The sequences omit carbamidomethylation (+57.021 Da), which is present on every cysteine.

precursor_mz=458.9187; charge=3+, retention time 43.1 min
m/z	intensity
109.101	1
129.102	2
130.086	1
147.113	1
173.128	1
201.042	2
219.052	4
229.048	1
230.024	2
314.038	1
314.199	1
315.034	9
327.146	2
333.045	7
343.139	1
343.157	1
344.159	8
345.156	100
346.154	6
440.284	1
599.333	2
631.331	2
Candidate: ISVREPM(+15.99)QTGIK, probability 25%; alternatively ISVREP(+15.99)MQTGIK, probability 10%
Fragment assignments (top candidate):
- 129.10: y1-H2O+
- 130.09: y1-NH3+
- 147.11: y1+
- 173.13: a2+
- 599.33: y11-CH4SO++
- 631.33: y11++

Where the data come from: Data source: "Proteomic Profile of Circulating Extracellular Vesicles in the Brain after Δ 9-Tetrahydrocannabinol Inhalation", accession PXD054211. The material is from Rattus norvegicus. The sample: strain: Wistar; material: cerebrospinal fluid extracellular vesicles; extract: size-exclusion EV isolation, RIPA lysis, tryptic digest. Enzyme used for proteolysis: trypsin. The experiment used Q Exactive HF-X as its mass spectrometer.